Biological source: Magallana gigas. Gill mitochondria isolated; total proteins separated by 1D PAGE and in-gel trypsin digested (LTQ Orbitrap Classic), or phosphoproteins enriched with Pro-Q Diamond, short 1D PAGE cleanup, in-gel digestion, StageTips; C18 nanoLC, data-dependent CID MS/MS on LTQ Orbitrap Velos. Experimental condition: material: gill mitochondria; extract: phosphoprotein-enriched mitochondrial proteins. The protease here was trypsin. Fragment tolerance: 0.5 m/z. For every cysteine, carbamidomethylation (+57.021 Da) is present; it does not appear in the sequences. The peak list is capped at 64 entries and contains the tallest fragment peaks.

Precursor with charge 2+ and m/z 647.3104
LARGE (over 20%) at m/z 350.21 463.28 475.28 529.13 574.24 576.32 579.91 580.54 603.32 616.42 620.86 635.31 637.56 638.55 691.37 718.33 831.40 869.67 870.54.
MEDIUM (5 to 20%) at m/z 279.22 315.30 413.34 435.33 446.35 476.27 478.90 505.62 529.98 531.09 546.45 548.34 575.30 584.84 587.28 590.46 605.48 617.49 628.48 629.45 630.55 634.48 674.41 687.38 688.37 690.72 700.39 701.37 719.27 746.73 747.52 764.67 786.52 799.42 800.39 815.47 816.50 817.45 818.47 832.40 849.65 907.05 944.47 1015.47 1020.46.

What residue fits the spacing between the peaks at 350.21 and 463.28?
Subtraction gives 113.07, which matches the residue mass of leucine or isoleucine (L/I) (113.08).

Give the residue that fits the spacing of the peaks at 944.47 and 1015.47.
That is a gap of 71.00, so it matches alanine (A) (residue mass 71.04).

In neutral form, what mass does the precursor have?
1292.606 Da, where the mass equals 2 times (m/z − 1.00728).

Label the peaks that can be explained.
603.32 = y5, 718.33 = y6, 831.40 = y7, 944.47 = y8, 1015.47 = y9, 279.22 = b2, 350.21 = b3, 463.28 = b4, 576.32 = b5, 691.37 = b6, 435.33 = a4, 719.27 = y6 isotope, 832.40 = y7 isotope

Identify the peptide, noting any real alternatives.
YDALLDPMEAR
Reliability: near certain, 99%

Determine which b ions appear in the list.
b2, b3, b4, b5 and b6.

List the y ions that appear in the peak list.
y5, y6, y7, y8 and y9.